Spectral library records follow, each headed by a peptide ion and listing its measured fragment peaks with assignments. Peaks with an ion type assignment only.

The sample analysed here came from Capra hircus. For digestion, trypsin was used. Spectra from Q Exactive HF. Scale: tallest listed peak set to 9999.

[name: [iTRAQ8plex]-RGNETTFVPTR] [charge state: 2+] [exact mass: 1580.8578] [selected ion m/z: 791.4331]
       MZ    height assignment
=============================
  112.087       850 imm(R-17)
  158.093      1077     y1-17
  171.114       870 int(PT-28)
  175.119      6115        y1
  199.107      2207   int(PT)
  259.141      1243     y2-17
  356.194      5346     y3-17
  373.218      2963        y3
  431.734      1024      b5^2
  473.253      2683   b6-18^2
  482.261      3136      b6^2
  546.789      1183   b7-18^2
  555.792      2161      b7^2
  619.355       713        y5
  761.415      2199        b4
  782.431      1756 precursor-18^2
  782.922      9999 precursor-17^2
  821.451      1116        y7
  945.488      1288     b6-18
  963.502      1326        b6
 1082.589      2154        a7
 1093.554       980     b7-17
 1110.580      3139        b7
 1121.570      4840       y10
 1181.646      6039        a8
 1209.642      2368        b8
//
Estimated confidence: very high, 99%

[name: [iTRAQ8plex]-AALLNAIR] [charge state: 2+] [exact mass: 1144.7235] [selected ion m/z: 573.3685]
       MZ    height assignment
=============================
  112.087       948 imm(R-17)
  158.093      2105     y1-17
  175.119      9999        y1
  271.176      1832     y2-17
  288.203       966        y2
  299.171      2235  int(LNA)
  305.214      1443 intact tag
  359.240      1050        y3
  376.248      5048        b1
  412.256       970 int(ALLN)
  447.285      5138        b2
  456.258      1974     y4-17
  473.285      1618        y4
  532.376      1040        a3
  560.370      5923        b3
  586.367      2145        y5
  673.455      1962        b4
  699.449      2722        y6
  770.487      5290        y7
  787.496      3309        b5
  858.538      1651        b6
//
Estimated confidence: very high, 99%

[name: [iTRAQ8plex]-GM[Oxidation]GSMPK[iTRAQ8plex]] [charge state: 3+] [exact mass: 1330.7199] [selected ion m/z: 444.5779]
       MZ    height assignment
=============================
  104.053      5211    imm(M)
  274.687      7051      y2^2
  305.209      2587 intact tag
  362.230      9999        b1
  451.315      8021        y1
  502.288      1609     b3-64
  509.264      2687        b2
  548.368      7621        y2
  566.288      2307        b3
  589.321      2435     b4-64
  625.324      1106        a4
  635.311      3257     b4-18
  653.319      3020        b4
//
Estimated confidence: very high, 99%

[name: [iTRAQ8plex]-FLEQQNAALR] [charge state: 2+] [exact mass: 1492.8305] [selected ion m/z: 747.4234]
       MZ    height assignment
=============================
  101.071       707    imm(Q)
  112.087       463 imm(R-17)
  158.092       698     y1-17
  175.120      4665        y1
  240.100       683 int(EQ-18)
  257.126       518   int(QQ)
  258.109       360   int(EQ)
  271.176       796     y2-17
  288.203       552        y2
  359.242       691        y3
  371.192       363  int(LEQ)
  424.284      1560        a1
  430.279       794        y4
  452.278      3859        b1
  527.293       607     y5-17
  537.370       370        a2
  544.320      1060        y5
  565.361      1129        b2
  672.380       868        y6
  694.409      1261        b3
  783.410       525     y7-17
  800.435      2520        y7
  822.459       930        b4
  911.474       668     y8-18
  929.482      2511        y8
 1042.567      3909        y9
 1064.573       439        b6
 1189.633      9999     b8-17
//
Estimated confidence: very high, 99%

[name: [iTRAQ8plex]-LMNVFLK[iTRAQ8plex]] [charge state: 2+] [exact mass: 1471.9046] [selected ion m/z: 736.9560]
       MZ    height assignment
=============================
  246.090       897   int(MN)
  361.187       494  int(NVF)
  390.299      1850        a1
  418.293      9999        b1
  451.314      4622        y1
  521.342       598        a2
  549.334      3531        b2
  564.398      2961        y2
  635.383       561        a3
  663.376      9154        b3
  711.473      2346        y3
  734.448      2084        a4
  762.448      3841        b4
  810.532       475        y4
  881.519      1008        a5
  909.518      3106        b5
 1022.597      1174        b6
 1055.623       859        y6
//
Estimated confidence: very high, 99%